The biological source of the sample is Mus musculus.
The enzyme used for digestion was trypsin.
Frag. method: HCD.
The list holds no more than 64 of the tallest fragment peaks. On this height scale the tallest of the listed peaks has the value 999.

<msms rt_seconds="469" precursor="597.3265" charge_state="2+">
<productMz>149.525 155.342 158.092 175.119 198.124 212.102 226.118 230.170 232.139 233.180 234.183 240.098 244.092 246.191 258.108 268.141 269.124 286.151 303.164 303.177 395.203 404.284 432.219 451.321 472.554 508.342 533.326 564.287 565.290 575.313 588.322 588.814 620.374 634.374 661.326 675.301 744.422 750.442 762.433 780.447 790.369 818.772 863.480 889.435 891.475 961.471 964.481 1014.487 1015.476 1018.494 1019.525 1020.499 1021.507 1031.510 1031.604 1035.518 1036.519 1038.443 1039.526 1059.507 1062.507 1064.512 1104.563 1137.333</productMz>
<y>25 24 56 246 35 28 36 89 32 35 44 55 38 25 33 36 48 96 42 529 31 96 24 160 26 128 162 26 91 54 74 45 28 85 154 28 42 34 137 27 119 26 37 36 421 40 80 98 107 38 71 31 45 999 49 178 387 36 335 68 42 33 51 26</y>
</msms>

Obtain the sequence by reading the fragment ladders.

The 2+ precursor ion, m/z 597.3265, has neutral mass 1192.638 Da.

y fragments, read from the C-terminus, starting with one water and one proton (19.018):
y1 175.119: +156.101 = R
y2 303.177: +128.058 = Q
y3 432.219: +129.042 = E
y5 661.326: +229.107 = tentatively Q + T, order unknown
y6 790.369: +129.043 = E
From the last y ion to the intact peptide (MH+): 403.28 = V with the terminal +304.21

In the b series, reading runs from the N-terminus and begins at a proton (1.007):
b1 404.284: +403.277 = V with the terminal +304.21
b2 533.326: +129.042 = E
b3 634.374: +101.048 = T
b4 762.433: +128.059 = Q
b5 891.475: +129.042 = E
b6 1019.525: +128.050 = Q
How far from the last b ion to MH+ minus water? 156.11 = R

Matched peptide: [TMTpro]-VETQEQR. Calculated mass: 1192.637 Da.

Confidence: 98%
Peaks accounted for:
- 158.09: y1-NH3
- 175.12: y1
- 286.15: y2-NH3
- 303.18: y2
- 404.28: b1
- 432.22: y3
- 533.33: b2
- 588.32: precursor-H2O++
- 588.81: precursor-NH3++
- 634.37: b3
- 661.33: y5
- 744.42: b4-H2O
- 762.43: b4
- 790.37: y6
- 863.48: a5
- 891.48: b5
- 1019.53: b6